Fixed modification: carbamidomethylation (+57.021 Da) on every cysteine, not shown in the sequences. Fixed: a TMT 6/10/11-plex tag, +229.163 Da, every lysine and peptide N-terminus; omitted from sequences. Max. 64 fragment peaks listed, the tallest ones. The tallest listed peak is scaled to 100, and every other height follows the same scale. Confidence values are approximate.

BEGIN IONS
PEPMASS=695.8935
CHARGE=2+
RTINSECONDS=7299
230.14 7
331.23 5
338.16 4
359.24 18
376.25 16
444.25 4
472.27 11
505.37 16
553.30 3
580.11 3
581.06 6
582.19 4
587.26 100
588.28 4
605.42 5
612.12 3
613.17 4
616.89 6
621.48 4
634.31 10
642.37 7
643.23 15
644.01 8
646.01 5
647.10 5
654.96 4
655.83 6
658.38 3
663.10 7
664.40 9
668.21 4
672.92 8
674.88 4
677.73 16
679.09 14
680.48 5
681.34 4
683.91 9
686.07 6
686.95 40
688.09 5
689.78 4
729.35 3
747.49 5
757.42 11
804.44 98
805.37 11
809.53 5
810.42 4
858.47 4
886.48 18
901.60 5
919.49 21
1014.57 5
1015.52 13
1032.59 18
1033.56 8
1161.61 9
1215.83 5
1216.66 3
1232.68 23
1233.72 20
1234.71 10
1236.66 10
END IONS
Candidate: EIDGLEEK (0.99)
Modifications: only the fixed ones; Precursor error: -2.3 ppm; Matched intensity: 60%; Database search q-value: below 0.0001; Protein match: Coiled-coil domain-containing protein 167 (Ccdc167, A0ABK0M027); Observed mass: 1389.772 Da; Stretches of unproven order: none
Fragment matches:
331.23,a1
359.24,b1
376.25,y1
444.25,a2
472.27,b2
505.37,y2
587.26,b3
588.28,b3 iso1
634.31,y3
686.95,p-18^2+
747.49,y4
757.42,b5
804.44,y5
805.37,y5 iso1
858.47,a6
886.48,b6
919.49,y6
1014.57,y7-18
1015.52,b7
1032.59,y7
1033.56,y7 iso1

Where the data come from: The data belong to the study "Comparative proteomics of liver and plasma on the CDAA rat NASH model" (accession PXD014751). Species sampled: Rattus norvegicus. Enzymatic digestion was performed using trypsin. The fragmentation method was CID, and the measurements were made on Orbitrap Fusion Lumos. Fragment tolerance: 0.5 m/z.